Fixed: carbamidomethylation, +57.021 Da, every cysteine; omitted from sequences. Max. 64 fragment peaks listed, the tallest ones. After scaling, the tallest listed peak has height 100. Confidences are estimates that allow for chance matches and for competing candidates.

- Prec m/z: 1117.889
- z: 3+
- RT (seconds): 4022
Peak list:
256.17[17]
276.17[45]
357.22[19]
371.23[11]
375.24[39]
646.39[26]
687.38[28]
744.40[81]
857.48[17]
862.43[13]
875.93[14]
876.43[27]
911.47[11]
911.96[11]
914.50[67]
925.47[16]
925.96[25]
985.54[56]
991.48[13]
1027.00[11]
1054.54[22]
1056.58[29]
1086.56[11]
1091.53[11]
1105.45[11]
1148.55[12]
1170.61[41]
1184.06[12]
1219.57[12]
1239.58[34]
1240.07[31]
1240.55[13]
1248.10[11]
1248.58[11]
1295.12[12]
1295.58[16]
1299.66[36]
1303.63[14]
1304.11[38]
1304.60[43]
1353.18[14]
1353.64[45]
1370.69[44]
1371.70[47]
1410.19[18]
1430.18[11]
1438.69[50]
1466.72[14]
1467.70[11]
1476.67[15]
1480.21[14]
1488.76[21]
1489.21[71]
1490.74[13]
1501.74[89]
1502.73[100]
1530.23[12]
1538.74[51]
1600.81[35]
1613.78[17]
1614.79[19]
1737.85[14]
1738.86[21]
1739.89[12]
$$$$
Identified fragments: {"y7": 687.38, "y8 +G": 744.40, "y9 +I": 857.48, "y10 +G": 914.50, "y11 +A": 985.54, "y12 +A": 1056.58, "y13 +N": 1170.61, "y14 +E": 1299.66, "y15 +A": 1370.69, "y16 +M": 1501.74, "y17 +V": 1600.81, "y18 +H": 1737.85, "y24^2+": 1239.58, "y25^2+ +E": 1304.11, "y26^2+ +V": 1353.64, "y27^2+ +L": 1410.19, "y28^2+ +G": 1438.69, "y30^2+ +VT": 1538.74, "b2 +FK": 276.17, "b3 +V": 375.24, "b6 +TGL": 646.39, "b13": 1467.70, "b14 +F": 1614.79, "b15^2+ +H": 876.43, "b16^2+ +V": 925.96, "b17^2+ +M": 991.48, "b18^2+ +A": 1027.00, "b19^2+ +E": 1091.53, "b20^2+ +N": 1148.55, "b21^2+ +A": 1184.06, "b22^2+ +A": 1219.57, "b23^2+ +G": 1248.10, "b24^2+ +I": 1304.60, "b29^2+": 1489.21, "y25-NH3^2+": 1295.58, "y28-NH3^2+": 1430.18, "y30-NH3^2+": 1530.23, "b3-H2O": 357.22, "b29-H2O^2+": 1480.21, "int(VTGL)": 371.23, "y15 M+1": 1371.70, "y16 M+1": 1502.73, "y18 M+1": 1738.86}
Proposed sequence: FKVTGLVEGN[+0.9840]EYEFHVMAENAAGIGPASGISR
Confidence in the match: moderate
Not ruled out: none close

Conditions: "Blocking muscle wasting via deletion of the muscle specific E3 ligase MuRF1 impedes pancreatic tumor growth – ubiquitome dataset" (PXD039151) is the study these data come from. The sample was prepared from Mus musculus. Recorded for this sample: material: tibialis anterior muscle (pooled); extract: diGly (K-ε-GG) ubiquitin remnant peptide enrichment. Protein digestion was performed with trypsin. Instrument = Orbitrap Fusion Lumos; fragmentation = HCD.